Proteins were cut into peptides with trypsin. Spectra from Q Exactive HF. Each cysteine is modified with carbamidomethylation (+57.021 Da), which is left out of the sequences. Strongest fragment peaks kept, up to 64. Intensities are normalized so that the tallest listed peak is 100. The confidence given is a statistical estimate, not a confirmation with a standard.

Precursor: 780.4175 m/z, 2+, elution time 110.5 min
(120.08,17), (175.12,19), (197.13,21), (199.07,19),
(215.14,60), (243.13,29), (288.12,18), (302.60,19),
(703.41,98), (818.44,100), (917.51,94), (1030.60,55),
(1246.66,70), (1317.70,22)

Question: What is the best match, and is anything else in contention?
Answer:
#1 ELASEIVDGLTSAVR (confident, 99%)

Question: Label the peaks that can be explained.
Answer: 175.12 (y1) | 215.14 (a2) | 243.13 (b2) | 288.12 (int(ASE)) | 703.41 (y7) | 818.44 (y8) | 917.51 (y9) | 1030.60 (y10) | 1246.66 (y12) | 1317.70 (y13)

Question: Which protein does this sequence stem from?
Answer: Hydantoinase/oxoprolinase family protein (PWF71_03555, A0AAJ5VCK6, Microbacterium maritypicum), residues 204 to 218 (shared; other genes: 1).

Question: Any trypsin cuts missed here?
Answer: None were missed.

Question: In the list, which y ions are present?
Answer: y1, y7, y8, y9, y10, y12 and y13.

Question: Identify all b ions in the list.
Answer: b2.